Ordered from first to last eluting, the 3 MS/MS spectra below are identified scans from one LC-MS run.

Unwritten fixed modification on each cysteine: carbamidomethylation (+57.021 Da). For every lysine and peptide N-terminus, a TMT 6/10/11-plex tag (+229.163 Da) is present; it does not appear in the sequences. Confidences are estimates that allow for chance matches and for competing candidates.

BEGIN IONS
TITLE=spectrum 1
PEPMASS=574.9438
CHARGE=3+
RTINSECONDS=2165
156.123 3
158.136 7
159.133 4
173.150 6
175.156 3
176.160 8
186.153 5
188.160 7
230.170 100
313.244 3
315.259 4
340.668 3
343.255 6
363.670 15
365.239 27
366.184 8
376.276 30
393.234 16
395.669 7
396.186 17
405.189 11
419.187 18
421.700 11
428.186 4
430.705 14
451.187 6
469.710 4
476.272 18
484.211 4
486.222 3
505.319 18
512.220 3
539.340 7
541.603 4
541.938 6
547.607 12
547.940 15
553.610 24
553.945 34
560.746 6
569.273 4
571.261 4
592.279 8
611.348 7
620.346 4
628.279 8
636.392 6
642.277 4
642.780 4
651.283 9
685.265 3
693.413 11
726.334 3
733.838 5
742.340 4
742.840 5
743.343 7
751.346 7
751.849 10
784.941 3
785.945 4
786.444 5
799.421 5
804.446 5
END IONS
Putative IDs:
1) YM(+15.99)PPEEGPYK and a calcium ion in place of two protons (+37.947 Da), position not fixed by the fragments, probability 0.85
2) something unlisted, probability 0.15
Ion assignments: 230.17 is cleaved tag | 365.24 is a1 | 376.28 is y1 | 393.23 is b1 | 421.70 is y5-18^2+ | 430.71 is y5^2+ | 476.27 is b2-64 | 486.22 is y6-18^2+ | 539.34 is y2 | 553.61 is p-64^3+ | 553.95 is p-64^3+ isotope | 592.28 is y8^2+ | 636.39 is y3 | 693.41 is y4 | 799.42 is b5-64

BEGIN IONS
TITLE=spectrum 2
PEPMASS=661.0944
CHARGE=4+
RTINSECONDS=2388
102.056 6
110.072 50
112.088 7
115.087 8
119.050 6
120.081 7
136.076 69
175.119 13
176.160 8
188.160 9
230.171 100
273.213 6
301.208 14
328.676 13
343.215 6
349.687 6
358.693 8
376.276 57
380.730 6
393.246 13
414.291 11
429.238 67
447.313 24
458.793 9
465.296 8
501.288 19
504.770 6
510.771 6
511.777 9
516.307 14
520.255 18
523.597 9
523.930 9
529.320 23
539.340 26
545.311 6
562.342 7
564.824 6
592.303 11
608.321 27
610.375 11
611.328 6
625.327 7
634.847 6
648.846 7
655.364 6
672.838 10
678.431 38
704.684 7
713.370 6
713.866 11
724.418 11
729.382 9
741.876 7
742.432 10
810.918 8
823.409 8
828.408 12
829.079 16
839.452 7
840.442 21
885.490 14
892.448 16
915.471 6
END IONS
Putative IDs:
1) AIDRGDYYLEGYRDNAYK selected as M+1, probability 0.99
Modified residues: only the fixed ones
Ion assignments: 102.06 is imm E | 112.09 is imm R-17 | 136.08 is imm Y | 230.17 is cleaved tag | 273.21 is a1 | 301.21 is b1 | 343.22 is b4^2+ | 376.28 is y1 | 414.29 is b2 | 429.24 is b6^2+ | 510.77 is b7^2+ | 529.32 is b3 | 539.34 is y2 | 592.30 is b8^2+ | 608.32 is y8^2+ | 610.38 is y3 | 648.85 is b9^2+ | 672.84 is y9^2+ | 704.68 is y15^3+ | 713.37 is b10^2+ | 713.87 is b10^2+ isotope | 724.42 is y4 | 729.38 is y10^2+ | 741.88 is b11^2+ | 810.92 is y11^2+ | 823.41 is b12^2+ | 839.45 is y5 | 840.44 is b6-17 | 892.45 is y12^2+

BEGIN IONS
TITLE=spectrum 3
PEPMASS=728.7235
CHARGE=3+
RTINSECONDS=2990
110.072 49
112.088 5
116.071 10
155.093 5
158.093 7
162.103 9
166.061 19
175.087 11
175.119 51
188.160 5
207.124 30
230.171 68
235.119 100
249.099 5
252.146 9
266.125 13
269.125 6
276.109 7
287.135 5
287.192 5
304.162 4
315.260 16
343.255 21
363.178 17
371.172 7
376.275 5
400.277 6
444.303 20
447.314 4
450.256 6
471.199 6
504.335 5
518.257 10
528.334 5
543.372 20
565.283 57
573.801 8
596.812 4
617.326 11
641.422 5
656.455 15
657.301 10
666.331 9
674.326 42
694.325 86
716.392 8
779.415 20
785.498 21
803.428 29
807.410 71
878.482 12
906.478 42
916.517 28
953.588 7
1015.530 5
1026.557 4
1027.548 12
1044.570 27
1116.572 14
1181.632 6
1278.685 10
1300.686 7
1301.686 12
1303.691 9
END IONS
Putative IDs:
1) GYDELVPHQISVVAE(+14.02)ER, probability 0.85
2) something unlisted, probability 0.15
Modified residues: methylation on E15
Precursor error: +2.8 ppm
Ion assignments: 110.07 is imm H | 112.09 is imm R-17 | 158.09 is y1-17 | 175.12 is y1 | 207.12 is internal-PH-28 | 230.17 is cleaved tag | 235.12 is internal-PH | 266.13 is internal-HQ | 287.14 is y2-17 | 287.19 is b1 | 304.16 is y2 | 363.18 is internal-PHQ | 450.26 is b2 | 518.26 is y4 | 565.28 is b3 | 617.33 is y5 | 666.33 is a4 | 694.33 is b4 | 716.39 is y6 | 779.42 is a5 | 803.43 is y7 | 807.41 is b5 | 878.48 is a6 | 906.48 is b6 | 916.52 is y8 | 1026.56 is y9-18 | 1027.55 is y9-17 | 1044.57 is y9 | 1181.63 is y10 | 1278.69 is y11

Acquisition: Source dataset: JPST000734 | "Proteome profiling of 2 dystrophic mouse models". Sample species: Mus musculus. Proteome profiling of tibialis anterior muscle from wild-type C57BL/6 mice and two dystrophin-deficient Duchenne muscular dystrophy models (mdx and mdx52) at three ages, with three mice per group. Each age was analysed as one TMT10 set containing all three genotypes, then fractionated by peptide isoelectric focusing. The sample: strain: C57BL/6 background; material: tibialis anterior muscle; health: mixed: healthy and Duchenne muscular dystrophy models; time: 16 weeks of age; multiplexed genotypes: wild type, mdx, mdx52 (3 mice each); fraction: IEF fraction 57. Cleavage enzyme: trypsin. Note that the data were acquired on Q Exactive with HCD fragmentation.